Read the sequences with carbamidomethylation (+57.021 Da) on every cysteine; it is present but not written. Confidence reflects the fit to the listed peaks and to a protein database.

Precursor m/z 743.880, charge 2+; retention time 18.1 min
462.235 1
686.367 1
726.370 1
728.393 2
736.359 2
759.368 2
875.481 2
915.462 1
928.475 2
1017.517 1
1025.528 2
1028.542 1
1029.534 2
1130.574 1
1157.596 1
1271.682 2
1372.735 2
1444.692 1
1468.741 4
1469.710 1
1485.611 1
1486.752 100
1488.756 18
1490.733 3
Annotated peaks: [(1486.752, "precursor+"), (1025.528, "b9+"), (728.393, "b6+"), (759.368, "y6+"), (1157.596, "y9+"), (915.462, "y7+"), (686.367, "y11++"), (462.235, "y3+")]
Peptide call: DTLELRPAEWEK
Match confidence: 0.90
Chemical formula: C66H103N17O22
Bonds covered: 5 of 11
Residues whose order the peaks leave open: T2-L3, E4-L5, P7-E9, W10-K12

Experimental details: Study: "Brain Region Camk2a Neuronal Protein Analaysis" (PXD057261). Sample organism: Mus musculus. Sample details: extract: BONCAT-labelled protein enrichment (DBCO beads). The proteins were cleaved with trypsin. Instrument | timsTOF Pro.